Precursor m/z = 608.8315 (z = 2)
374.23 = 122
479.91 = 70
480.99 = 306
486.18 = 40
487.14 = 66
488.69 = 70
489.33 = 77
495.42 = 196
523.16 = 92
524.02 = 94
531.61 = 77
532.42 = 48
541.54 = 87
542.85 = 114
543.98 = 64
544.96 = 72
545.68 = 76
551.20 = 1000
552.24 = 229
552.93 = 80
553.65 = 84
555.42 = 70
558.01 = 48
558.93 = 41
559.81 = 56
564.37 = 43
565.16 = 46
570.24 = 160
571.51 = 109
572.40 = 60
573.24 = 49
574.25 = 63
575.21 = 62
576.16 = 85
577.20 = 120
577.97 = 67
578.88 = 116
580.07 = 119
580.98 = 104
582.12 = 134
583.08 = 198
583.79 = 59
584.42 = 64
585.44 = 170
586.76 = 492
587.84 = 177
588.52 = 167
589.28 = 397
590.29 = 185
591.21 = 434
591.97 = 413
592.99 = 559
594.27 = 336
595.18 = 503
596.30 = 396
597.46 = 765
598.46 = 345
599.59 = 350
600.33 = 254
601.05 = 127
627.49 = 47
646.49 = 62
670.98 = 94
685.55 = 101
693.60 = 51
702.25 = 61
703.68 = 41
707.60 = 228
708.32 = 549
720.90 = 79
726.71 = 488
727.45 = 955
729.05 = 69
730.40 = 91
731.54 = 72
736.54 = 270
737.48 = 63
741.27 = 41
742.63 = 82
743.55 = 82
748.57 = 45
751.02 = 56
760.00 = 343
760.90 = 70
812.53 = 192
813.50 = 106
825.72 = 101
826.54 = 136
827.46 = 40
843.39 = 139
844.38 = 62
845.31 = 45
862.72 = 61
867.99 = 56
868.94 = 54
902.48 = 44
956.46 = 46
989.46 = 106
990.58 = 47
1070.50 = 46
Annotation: 374.23: y3, 487.14: b5, 489.33: y4, 495.42: y9++, 599.59: precursor-H2O++, 730.40: y6, 843.39: b8, 844.38: b8 isotope, 902.48: y8, 956.46: b9, 989.46: y9, 990.58: y9 isotope, 1070.50: b10
Rank 1: INSGDIKDLNK (confidence 0.90)
Elemental formula: C51H89N15O19 | Monoisotopic mass: 1215.6459 Da | Matched intensity: 9% | Bonds covered: 7 of 10 | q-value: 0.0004

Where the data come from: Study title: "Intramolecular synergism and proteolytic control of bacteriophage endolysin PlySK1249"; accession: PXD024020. The study's record names Streptococcus agalactiae FSL S3-026 and Streptococcus dysgalactiae subsp. equisimilis SK1249. Peptidoglycan digests were filtered (5 kDa) and C18-desalted; gel bands and FASP-digested fractions were trypsin-digested. Nano-LC C18 reversed phase, data-dependent HCD on Q Exactive Plus or Orbitrap Fusion. The protease used was trypsin. Fragment masses are of low resolution, good to about 0.5 m/z.